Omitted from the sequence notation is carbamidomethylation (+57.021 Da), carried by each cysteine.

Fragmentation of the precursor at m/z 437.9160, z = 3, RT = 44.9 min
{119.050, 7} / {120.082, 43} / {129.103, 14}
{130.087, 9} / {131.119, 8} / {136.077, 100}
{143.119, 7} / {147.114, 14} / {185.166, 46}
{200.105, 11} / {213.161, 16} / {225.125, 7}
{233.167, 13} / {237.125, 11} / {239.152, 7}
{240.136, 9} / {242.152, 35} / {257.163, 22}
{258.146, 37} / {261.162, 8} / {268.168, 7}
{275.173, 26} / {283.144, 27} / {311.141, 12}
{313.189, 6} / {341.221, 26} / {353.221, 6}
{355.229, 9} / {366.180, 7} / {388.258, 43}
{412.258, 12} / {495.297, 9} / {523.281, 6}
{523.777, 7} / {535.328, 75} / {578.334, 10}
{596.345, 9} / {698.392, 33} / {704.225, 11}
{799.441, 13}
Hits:
1. VIQATTYFLQK 99%
PTMs: none
Monoisotopic mass: 1310.7234 Da
Intensity explained: 86%
Residues whose order the peaks leave open: V1-I2
Ions assigned: imm F = 120.082 | y1-H2O = 129.103 | y1-NH3 = 130.087 | imm Y = 136.077 | y1 = 147.114 | a2 = 185.166 | int(QA) = 200.105 | b2 = 213.161 | int(FL-CO) = 233.167 | int(IQ) = 242.152 | y2-H2O = 257.163 | y2-NH3 = 258.146 | int(FL) = 261.162 | y4 2+ = 268.168 | y2 = 275.173 | int(YF-CO) = 283.144 | int(YF) = 311.141 | int(IQA) = 313.189 | b3 = 341.221 | y3 = 388.258 | b4 = 412.258 | b5-H2O = 495.297 | y4 = 535.328 | b6-H2O = 596.345 | y5 = 698.392 | y6 = 799.441

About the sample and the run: Taxonomy: Homo sapiens. Peptides were produced with trypsin as the protease. MS/MS fragmentation: HCD.